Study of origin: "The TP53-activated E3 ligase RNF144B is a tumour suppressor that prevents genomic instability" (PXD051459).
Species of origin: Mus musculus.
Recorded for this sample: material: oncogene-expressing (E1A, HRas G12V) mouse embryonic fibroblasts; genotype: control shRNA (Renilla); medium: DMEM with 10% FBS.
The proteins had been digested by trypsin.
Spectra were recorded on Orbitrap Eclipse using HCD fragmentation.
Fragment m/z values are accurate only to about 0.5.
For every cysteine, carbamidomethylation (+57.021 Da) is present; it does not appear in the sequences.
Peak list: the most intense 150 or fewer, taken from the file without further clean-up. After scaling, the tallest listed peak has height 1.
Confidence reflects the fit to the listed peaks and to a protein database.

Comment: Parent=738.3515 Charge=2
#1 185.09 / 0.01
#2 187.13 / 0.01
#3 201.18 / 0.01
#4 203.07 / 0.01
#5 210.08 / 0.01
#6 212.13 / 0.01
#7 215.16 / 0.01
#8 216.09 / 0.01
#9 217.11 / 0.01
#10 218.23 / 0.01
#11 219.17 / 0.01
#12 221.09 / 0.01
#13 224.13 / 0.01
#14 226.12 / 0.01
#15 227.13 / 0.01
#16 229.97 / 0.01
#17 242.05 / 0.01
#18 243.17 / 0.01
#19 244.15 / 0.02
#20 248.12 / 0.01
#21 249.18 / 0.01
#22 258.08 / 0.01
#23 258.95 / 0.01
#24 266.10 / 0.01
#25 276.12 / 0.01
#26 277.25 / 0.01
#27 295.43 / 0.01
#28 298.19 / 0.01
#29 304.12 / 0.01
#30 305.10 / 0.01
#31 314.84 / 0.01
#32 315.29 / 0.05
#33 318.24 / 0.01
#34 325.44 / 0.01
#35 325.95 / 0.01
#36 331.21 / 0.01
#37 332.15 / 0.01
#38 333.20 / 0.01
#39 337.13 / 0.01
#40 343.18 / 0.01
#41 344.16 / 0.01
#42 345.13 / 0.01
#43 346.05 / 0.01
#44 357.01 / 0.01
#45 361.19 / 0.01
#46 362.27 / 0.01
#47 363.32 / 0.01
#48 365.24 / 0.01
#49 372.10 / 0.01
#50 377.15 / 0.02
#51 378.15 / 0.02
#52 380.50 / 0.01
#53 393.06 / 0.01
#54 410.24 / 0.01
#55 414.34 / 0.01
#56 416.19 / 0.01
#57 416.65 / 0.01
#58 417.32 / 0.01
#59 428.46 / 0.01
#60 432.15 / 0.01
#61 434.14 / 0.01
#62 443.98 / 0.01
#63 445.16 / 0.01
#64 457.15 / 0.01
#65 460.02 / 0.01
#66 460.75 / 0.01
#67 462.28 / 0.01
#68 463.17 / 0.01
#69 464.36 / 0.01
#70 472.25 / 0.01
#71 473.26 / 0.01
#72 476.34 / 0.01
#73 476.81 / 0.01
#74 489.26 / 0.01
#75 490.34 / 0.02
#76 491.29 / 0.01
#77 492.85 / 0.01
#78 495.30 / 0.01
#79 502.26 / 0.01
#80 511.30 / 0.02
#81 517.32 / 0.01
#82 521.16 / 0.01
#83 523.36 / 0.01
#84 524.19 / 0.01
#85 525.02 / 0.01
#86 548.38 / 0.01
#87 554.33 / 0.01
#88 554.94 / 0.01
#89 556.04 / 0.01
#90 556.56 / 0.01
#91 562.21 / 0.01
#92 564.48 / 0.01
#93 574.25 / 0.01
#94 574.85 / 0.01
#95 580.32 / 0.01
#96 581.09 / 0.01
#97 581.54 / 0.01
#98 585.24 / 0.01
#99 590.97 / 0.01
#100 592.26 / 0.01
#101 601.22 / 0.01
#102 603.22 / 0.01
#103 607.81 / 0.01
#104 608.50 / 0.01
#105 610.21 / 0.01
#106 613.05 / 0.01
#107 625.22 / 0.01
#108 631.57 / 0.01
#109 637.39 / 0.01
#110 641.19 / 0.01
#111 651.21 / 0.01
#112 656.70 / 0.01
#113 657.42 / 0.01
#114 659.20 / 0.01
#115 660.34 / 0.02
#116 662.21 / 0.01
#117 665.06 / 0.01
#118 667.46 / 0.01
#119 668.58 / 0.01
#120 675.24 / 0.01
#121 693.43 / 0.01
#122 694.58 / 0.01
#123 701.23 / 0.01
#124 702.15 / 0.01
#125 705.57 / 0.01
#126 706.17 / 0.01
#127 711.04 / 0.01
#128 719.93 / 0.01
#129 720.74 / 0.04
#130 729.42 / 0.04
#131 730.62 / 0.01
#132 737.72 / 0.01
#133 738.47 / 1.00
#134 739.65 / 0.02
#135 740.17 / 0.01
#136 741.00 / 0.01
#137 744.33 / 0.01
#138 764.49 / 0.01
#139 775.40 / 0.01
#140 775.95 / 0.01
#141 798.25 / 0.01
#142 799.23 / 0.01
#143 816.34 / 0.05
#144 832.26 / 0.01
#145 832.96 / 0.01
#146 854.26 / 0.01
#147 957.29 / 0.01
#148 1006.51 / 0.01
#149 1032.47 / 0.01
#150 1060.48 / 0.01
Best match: RSAPCEDPFTPAK, probability 99%
Theoretical neutral mass: 1474.6875 Da
Matched intensity: 10%
Cleavages seen: 6 of 12
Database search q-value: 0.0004
From protein: Nuclear pore complex protein Nup153 (Nup153, E9Q3G8)
Protein's organism: Mus musculus
Measured neutral mass: 1474.688 Da
Ion assignments:
mz,ion
218.23,y2
315.29,y3
416.19,y4
660.34,y6
775.40,y7
244.15,b2
701.23,b6
816.34,b7
1060.48,b9
226.12,b2-H2O
554.33,b5-H2O
1032.47,a9
729.42,p-H2O++